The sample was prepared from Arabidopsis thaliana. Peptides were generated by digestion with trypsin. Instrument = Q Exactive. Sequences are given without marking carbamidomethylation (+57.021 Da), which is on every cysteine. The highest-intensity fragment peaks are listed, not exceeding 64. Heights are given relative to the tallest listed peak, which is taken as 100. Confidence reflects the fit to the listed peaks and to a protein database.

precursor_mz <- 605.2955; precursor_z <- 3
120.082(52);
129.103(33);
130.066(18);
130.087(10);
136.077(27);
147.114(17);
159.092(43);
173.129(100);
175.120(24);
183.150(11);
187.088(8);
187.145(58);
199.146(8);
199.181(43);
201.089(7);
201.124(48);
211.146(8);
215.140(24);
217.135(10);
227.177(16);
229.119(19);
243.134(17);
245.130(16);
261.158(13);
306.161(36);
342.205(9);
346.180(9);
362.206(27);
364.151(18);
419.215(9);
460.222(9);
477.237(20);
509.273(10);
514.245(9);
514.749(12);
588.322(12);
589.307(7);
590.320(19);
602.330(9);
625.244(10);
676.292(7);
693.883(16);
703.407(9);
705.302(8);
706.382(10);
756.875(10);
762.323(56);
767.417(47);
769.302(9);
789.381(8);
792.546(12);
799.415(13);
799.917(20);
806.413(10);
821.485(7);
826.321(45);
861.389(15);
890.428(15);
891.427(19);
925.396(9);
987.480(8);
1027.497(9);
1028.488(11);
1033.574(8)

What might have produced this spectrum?
IIAEYIWVGGSGM[+15.9949]DMR (confident)

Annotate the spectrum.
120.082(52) none;
129.103(33) none;
130.066(18) none;
130.087(10) none;
136.077(27) imm. Y;
147.114(17) none;
159.092(43) imm. W;
173.129(100) none;
175.120(24) y1;
183.150(11) none;
187.088(8) none;
187.145(58) none;
199.146(8) none;
199.181(43) a2;
201.089(7) none;
201.124(48) none;
211.146(8) none;
215.140(24) none;
217.135(10) none;
227.177(16) b2;
229.119(19) none;
243.134(17) none;
245.130(16) none;
261.158(13) none;
306.161(36) y2;
342.205(9) none;
346.180(9) none;
362.206(27) none;
364.151(18) int. AEY;
419.215(9) none;
460.222(9) none;
477.237(20) int. IAEY;
509.273(10) none;
514.245(9) none;
514.749(12) none;
588.322(12) none;
589.307(7) none;
590.320(19) b5;
602.330(9) none;
625.244(10) y5;
676.292(7) none;
693.883(16) none;
703.407(9) b6;
705.302(8) y7-CH4SO;
706.382(10) none;
756.875(10) none;
762.323(56) y8-CH4SO;
767.417(47) none;
769.302(9) y7;
789.381(8) none;
792.546(12) none;
799.415(13) none;
799.917(20) none;
806.413(10) none;
821.485(7) none;
826.321(45) y8;
861.389(15) y9-CH4SO;
890.428(15) none;
891.427(19) none;
925.396(9) y9;
987.480(8) none;
1027.497(9) none;
1028.488(11) none;
1033.574(8) none

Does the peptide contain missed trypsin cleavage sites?
No missed cleavages.